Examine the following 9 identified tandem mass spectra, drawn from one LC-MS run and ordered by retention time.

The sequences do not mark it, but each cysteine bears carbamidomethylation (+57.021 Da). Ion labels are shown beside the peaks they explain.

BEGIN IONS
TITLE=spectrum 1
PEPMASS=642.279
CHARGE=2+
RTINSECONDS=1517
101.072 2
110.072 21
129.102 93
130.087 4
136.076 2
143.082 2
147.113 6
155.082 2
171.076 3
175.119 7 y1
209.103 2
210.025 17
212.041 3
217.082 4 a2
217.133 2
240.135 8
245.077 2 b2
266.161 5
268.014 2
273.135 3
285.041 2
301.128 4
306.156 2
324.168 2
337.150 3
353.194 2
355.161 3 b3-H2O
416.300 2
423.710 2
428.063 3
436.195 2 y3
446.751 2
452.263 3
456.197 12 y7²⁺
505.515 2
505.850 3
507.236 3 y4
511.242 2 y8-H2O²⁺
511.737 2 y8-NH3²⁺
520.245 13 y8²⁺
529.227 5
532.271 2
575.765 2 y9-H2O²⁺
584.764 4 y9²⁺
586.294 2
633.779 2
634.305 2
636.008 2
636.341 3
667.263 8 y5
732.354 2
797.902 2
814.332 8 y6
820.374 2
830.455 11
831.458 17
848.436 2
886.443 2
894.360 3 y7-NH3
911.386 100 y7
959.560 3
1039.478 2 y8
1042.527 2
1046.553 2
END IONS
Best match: DEKPFCATCR 99%
Elemental formula: C52H82N16O18S2; Share of listed intensity explained: 40%; From protein: Dickkopf-related protein 4 (DKK4, Q9UBT3)

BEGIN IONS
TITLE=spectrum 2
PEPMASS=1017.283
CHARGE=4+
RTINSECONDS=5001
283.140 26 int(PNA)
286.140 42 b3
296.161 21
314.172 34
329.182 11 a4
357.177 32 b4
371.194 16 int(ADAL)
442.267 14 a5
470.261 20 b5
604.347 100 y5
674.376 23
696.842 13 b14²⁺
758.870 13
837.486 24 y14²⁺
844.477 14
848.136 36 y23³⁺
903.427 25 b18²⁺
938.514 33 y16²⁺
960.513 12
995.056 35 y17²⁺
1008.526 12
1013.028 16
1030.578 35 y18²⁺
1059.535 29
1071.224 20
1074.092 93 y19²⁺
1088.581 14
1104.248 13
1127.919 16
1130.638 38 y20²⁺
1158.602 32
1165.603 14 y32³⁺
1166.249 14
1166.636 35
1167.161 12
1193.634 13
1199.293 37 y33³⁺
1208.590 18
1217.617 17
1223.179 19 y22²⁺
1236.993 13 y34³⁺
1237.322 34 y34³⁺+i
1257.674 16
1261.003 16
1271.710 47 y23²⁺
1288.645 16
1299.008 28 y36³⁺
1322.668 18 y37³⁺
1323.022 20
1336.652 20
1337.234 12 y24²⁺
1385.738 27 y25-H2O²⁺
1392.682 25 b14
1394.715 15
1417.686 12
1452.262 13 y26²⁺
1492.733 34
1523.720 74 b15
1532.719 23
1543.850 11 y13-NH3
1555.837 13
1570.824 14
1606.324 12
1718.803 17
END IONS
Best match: VADALTNAVAHVDDMPNALSALSDLHAHKLRVDPVNFK selected as M+1 90%
Elemental formula: C178H286N52O55S; Share of listed intensity explained: 62%; From protein: Hemoglobin subunit alpha (HBA1, P69905)

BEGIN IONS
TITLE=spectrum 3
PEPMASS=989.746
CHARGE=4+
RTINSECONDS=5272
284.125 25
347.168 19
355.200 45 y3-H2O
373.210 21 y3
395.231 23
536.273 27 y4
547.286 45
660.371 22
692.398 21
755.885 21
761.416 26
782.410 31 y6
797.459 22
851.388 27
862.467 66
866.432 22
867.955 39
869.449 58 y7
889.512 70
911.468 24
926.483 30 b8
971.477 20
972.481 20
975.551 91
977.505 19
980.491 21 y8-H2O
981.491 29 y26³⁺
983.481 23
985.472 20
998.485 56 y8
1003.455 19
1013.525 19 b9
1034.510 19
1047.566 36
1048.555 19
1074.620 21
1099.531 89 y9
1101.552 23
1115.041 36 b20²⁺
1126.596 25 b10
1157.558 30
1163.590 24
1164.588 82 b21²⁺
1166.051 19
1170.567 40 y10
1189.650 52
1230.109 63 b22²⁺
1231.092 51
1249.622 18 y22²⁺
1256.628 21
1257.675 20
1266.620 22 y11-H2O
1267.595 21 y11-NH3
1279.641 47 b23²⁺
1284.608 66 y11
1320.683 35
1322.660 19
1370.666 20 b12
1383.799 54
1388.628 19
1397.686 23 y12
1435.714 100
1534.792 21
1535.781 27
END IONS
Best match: LKTEPEEVSIEDSAQSDLKEVMVLNATESFVYEPK selected as M+1 90%
Elemental formula: C173H276N40O63S; Share of listed intensity explained: 41%; From protein: Gamma-interferon-inducible protein 16 (IFI16, Q16666)

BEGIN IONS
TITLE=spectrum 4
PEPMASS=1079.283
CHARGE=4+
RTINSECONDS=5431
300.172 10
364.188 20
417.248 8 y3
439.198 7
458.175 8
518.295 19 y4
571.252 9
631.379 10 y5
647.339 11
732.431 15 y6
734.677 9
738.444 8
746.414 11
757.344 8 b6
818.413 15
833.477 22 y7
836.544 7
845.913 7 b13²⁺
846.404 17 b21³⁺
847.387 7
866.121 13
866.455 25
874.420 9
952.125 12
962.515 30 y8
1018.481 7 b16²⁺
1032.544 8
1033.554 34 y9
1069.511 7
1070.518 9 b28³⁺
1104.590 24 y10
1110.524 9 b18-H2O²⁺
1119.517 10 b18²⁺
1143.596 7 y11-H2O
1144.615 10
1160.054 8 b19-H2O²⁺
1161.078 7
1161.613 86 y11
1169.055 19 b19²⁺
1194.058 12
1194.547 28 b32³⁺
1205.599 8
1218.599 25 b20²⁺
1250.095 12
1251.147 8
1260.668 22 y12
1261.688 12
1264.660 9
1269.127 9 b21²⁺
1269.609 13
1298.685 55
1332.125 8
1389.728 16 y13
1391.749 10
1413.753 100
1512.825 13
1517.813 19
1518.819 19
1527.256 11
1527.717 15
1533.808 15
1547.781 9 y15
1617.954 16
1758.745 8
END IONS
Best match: NREELDKYWSQQIEESTTVVTTQSAEVGAAETTLTELR selected as M+1 85%; else NREELDKYWSQQIEESTTVVTTQ(deam)SAEVGAAETTLTELR 5%
Elemental formula: C183H294N50O70; Share of listed intensity explained: 44%; From protein: Keratin, type I cytoskeletal 18 (KRT18, P05783)

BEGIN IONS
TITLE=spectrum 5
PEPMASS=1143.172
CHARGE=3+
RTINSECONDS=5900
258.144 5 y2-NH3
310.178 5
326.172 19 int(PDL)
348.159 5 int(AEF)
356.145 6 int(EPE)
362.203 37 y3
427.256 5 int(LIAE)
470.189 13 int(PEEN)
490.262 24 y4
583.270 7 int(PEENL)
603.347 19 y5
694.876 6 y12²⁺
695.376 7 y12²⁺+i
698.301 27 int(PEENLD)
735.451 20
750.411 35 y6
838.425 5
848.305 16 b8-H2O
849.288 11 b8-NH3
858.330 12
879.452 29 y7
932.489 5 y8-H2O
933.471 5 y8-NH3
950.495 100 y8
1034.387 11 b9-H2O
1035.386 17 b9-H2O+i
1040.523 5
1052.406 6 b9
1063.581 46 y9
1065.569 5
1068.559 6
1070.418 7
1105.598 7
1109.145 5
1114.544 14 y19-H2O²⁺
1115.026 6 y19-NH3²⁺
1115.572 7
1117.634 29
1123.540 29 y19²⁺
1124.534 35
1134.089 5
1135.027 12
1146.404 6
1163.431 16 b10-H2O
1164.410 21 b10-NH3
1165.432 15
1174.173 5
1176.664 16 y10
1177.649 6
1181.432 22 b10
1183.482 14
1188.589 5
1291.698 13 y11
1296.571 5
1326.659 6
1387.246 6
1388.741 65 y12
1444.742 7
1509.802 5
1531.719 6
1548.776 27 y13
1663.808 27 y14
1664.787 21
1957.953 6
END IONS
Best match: GFSDEDNTWEPEENLDCPDLIAEFLQSQK selected as M+1 90%
Elemental formula: C148H216N36O56S; Share of listed intensity explained: 72%; From protein: Chromobox protein homolog 1 (CBX1, P83916)

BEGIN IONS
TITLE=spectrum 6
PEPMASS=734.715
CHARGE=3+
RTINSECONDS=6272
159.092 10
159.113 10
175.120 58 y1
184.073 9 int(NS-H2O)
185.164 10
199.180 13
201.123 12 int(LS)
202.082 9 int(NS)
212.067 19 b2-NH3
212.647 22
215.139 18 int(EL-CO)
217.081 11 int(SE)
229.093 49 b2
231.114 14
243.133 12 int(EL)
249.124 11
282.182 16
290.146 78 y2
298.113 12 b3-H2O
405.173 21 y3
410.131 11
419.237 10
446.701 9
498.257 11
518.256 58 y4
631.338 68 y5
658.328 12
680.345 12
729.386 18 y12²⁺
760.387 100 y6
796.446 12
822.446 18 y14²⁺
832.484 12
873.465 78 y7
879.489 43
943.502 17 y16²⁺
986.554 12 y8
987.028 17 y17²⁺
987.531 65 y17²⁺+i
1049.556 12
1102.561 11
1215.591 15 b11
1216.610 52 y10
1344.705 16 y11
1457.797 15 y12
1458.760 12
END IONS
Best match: NNSELSVLKDDILEILDDR selected as M+1 90%
Elemental formula: C93H157N25O36; Share of listed intensity explained: 76%; From protein: Epidermal growth factor receptor kinase substrate 8 (EPS8, Q12929)

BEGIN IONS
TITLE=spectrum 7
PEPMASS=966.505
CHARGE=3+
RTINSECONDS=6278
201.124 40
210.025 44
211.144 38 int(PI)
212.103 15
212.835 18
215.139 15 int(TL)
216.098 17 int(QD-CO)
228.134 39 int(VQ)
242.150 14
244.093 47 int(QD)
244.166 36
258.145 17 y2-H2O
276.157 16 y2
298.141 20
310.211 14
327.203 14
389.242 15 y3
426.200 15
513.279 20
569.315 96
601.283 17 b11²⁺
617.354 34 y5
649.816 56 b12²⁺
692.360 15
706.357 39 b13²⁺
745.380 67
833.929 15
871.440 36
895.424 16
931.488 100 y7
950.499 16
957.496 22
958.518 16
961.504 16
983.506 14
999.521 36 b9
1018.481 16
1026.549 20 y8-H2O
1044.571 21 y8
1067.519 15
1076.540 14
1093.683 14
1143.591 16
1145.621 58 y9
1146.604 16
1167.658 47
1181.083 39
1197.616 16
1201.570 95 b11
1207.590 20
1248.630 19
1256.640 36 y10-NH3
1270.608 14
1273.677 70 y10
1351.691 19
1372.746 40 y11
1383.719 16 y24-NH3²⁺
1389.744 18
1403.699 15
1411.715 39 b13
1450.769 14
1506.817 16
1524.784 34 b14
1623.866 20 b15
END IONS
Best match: LAIIHCAGYSDPILVQTLWQDIIEK selected as M+1 90%
Elemental formula: C133H210N32O38S; Share of listed intensity explained: 51%; From protein: Nuclear pore complex protein Nup155 (NUP155, O75694)

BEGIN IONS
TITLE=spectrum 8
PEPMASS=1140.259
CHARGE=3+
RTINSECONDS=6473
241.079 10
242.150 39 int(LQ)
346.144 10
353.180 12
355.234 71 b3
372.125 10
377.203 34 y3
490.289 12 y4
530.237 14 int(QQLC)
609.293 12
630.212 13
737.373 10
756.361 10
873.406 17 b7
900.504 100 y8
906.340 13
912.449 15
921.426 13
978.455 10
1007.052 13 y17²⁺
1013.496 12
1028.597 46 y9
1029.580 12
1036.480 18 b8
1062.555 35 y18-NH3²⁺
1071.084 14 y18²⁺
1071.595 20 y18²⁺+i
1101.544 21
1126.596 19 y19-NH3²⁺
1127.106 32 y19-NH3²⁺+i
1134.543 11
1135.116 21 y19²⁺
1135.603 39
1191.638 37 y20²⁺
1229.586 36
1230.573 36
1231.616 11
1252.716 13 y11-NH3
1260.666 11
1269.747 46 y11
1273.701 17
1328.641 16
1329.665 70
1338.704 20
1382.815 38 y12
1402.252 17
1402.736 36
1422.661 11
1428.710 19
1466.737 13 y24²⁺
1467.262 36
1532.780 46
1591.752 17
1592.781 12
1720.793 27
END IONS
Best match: ILQMEEEYIQQLCEDIIQLKPDVVITEK selected as M+1 90%
Elemental formula: C151H249N35O50S2; Share of listed intensity explained: 49%; From protein: T-complex protein 1 subunit gamma (CCT3, P49368)

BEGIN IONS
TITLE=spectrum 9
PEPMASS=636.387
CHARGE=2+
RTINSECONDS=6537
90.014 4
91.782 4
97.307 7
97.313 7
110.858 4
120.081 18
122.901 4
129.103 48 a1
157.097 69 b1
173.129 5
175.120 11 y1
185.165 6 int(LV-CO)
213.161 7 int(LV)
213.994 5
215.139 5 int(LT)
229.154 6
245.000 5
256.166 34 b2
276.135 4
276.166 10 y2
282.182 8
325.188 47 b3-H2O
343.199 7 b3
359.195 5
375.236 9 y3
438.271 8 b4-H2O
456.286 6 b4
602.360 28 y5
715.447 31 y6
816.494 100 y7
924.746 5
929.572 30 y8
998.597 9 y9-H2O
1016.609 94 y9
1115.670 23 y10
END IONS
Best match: (carb)-LVSLTLNLVTR 99%
Elemental formula: C56H102N16O17; Share of listed intensity explained: 86%; From protein: Polymeric immunoglobulin receptor (PIGR, P01833)

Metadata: In terms of species, the sample is from Homo sapiens. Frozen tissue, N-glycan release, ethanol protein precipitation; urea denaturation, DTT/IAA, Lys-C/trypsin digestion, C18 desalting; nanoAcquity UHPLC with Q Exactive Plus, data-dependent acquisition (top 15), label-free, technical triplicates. Sample details: material: lung tissue; clinical group: lung adenocarcinoma tumor; method: nanoLC-MS/MS, Q Exactive Plus, data-dependent, label-free. Proteins were proteolysed with trypsin. Acquired with HCD fragmentation.